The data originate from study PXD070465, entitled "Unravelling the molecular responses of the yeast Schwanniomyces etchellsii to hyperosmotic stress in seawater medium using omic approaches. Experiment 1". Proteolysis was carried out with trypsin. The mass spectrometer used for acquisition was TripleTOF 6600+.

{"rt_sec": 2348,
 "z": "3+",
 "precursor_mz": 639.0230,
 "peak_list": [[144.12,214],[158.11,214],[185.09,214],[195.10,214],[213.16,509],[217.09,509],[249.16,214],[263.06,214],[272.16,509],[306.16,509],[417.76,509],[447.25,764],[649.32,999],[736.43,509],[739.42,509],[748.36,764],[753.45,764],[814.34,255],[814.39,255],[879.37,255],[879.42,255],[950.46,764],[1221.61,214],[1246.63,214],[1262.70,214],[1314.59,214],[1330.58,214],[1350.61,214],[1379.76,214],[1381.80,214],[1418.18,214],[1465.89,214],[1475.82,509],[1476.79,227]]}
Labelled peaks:
* 447.25 = y5
* 649.32 = y7 +DS
* 879.42 = y9 +MV
* 950.46 = y10 +A
* 213.16 = b2 +VI
* 739.42 = b7
* 1381.80 = b13
Assignment: VIQVPTTLLAMVDSSVGGK, probability 0.90
Mods: none
Formula: C84H147N21O27S
Error: -1.3 ppm
Explained intensity: 31%
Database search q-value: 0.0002
Precursor neutral mass: 1914.047 Da
Residues whose order the peaks leave open: V1-I2, Q3-T7, M11-V12, S15-K19